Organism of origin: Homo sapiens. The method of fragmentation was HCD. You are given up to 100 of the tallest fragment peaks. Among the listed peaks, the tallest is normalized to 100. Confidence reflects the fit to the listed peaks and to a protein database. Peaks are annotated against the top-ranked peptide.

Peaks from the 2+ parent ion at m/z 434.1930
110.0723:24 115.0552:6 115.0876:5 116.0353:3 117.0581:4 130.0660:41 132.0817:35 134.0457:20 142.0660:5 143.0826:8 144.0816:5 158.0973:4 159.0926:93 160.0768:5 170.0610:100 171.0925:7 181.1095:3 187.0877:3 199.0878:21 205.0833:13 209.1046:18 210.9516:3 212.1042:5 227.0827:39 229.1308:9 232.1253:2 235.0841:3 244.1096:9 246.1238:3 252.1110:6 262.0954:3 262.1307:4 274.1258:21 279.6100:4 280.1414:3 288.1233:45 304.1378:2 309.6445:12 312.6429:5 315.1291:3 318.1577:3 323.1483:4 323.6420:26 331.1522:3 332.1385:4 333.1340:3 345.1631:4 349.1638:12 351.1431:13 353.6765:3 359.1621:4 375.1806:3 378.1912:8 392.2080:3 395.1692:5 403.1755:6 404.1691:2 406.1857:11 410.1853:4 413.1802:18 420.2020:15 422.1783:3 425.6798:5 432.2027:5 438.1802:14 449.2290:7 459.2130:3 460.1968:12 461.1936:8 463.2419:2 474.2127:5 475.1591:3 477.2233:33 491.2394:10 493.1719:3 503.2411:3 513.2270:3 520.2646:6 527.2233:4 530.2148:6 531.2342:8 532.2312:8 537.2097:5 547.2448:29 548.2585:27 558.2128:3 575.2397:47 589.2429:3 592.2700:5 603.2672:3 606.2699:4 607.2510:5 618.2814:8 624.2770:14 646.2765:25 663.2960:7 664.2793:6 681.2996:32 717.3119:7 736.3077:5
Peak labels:
m/z 159.0926: imm W
m/z 575.2397: b(5)-NH3
m/z 288.1233: b(5)-NH3^2
m/z 681.2996: y(7)
m/z 323.6420: b(6)-NH3^2
m/z 646.2765: b(6)-NH3
m/z 110.0723: imm H
m/z 134.0457: y(1)
m/z 413.1802: y(4)
m/z 420.2020: internal-PNHA
m/z 624.2770: y(6)
m/z 438.1802: b(4)-NH3
m/z 205.0833: y(2)
m/z 349.1638: internal-PNH
m/z 406.1857: internal-GPNH
m/z 491.2394: internal-PNHAA
m/z 244.1096: b(2)
m/z 717.3119: b(7)-NH3
m/z 664.2793: y(7)-NH3
m/z 425.6798: p-NH3^2
m/z 607.2510: y(6)-NH3
m/z 395.1692: y(4)-H2O
m/z 312.6429: y(6)^2
m/z 592.2700: b(5)
m/z 527.2233: y(5)
m/z 323.1483: b(3)-H2O
m/z 606.2699: y(6)-H2O
m/z 359.1621: b(7)-NH3^2
m/z 280.1414: internal-HAA
m/z 116.0353: y(1)-H2O
Matches: {"WGPNHAAD": "99%"}
Molecular formula: C38H50N12O12 | Theoretical neutral mass: 866.3671 Da | Explained intensity: 43% | Backbone bonds with an ion: 7 of 7 | From protein: ADP-ribose pyrophosphatase, mitochondrial (NUDT9, Q9BW91) | Protein's organism: Homo sapiens | Precursor neutral mass: 866.371 Da | Stretches of unproven order: none